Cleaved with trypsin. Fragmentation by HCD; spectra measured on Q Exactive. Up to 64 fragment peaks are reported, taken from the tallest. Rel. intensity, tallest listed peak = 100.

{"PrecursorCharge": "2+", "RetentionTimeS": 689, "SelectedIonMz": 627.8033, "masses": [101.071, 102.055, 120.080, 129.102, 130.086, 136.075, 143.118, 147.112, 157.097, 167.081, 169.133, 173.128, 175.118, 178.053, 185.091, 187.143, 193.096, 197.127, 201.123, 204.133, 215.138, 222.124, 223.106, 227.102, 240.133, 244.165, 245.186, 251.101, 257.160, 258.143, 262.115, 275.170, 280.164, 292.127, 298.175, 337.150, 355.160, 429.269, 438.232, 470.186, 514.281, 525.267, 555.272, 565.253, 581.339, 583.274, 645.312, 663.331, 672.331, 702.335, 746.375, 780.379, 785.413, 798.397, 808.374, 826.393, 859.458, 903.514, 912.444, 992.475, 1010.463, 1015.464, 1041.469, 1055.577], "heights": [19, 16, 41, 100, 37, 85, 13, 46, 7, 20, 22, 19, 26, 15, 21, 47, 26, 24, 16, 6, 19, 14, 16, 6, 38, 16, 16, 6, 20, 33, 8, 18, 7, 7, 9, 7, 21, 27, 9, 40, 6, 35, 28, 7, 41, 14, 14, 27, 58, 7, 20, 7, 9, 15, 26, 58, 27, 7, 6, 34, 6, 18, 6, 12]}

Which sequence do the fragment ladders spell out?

Taking the precursor at m/z 627.8033 with its charge of 2+, we get a neutral mass of 1253.592 Da.

y ladder from the C-terminus, baseline water + proton = 19.018:
y1 147.112: +128.094 = K
y2 275.170: +128.058 = Q
y3 438.232: +163.062 = Y
y4 525.267: +87.035 = S
y5 672.331: +147.064 = F
y6 785.413: +113.082 = L/I
y8 1015.464: +230.051 = a mass that would fit D + D
Subtracting the last y ion from MH+: 239.14 = a gap, not read here

b series, reading in from the N-terminus, initial value a proton (1.007):
b(n) 240.133: +239.126 = a gap, not read here
b(n) 355.160: +115.027 = D
b(n) 470.186: +115.026 = D
b(n) 583.274: +113.088 = L/I

Sequence with mass gaps: <239.126>DDLFSYQK. Each L may be isoleucine.

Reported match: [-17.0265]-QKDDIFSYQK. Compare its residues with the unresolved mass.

[-17.0265]-QK accounts for the 239.126 gap (calc. 239.127).
Peptide mass: 1253.593 Da (calculated).

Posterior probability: 0.99
Fragment assignments: y1 = 147.11, y2 = 275.17, y3 = 438.23, y4 = 525.27, y5 = 672.33, y6 = 785.41, y8 = 1015.46, b2 = 240.13, b3 = 355.16, b4 = 470.19, b5 = 583.27, y1-H2O = 129.10, y1-NH3 = 130.09, y2-H2O = 257.16, y2-NH3 = 258.14, b2-H2O = 222.12, b2-NH3 = 223.11, b3-H2O = 337.15, a5 = 555.27, imm Q = 101.07, imm F = 120.08, imm Y = 136.08